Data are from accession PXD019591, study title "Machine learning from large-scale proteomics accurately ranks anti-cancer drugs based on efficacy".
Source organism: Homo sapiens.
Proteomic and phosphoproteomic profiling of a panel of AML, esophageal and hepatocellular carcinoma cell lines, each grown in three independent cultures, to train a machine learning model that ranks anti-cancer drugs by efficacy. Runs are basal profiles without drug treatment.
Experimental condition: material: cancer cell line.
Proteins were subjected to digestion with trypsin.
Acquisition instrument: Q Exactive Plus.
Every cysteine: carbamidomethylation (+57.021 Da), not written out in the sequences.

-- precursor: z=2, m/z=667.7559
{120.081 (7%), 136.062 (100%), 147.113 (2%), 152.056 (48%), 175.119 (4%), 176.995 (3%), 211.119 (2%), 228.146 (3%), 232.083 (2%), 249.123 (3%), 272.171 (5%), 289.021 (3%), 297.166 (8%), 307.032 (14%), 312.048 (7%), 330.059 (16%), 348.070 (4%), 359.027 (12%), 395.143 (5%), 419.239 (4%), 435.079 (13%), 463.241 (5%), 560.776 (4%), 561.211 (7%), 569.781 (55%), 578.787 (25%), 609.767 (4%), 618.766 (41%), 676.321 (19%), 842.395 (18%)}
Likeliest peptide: ARS(ph)PS(ph)PCPFR
Certainty: very high, 98%
Mods: phosphorylation on S3 and phosphorylation on S5
Elemental formula: C50H81N17O20P2S
Theoretical neutral mass: 1333.5040 Da
Error: -5.0 ppm
Share of listed intensity explained: 27%
Backbone bonds with an ion: 5 of 9
Protein: Inositol-trisphosphate 3-kinase B (ITPKB, P27987)
Measured neutral mass: 1333.497 Da
Residues whose order the peaks leave open: A1-R2, P4-S5, P6-C7, P8-F9
Fragment ions: imm. F (120.081) | y1 (175.119) | b2-NH3 (211.119) | b2 (228.146) | b3-H3PO4 (297.166) | b3 (395.143) | y3 (419.239) | b5-H3PO4 (561.211) | parent-H3PO4 2+ (618.766) | y5 (676.321) | y7-H3PO4 (842.395)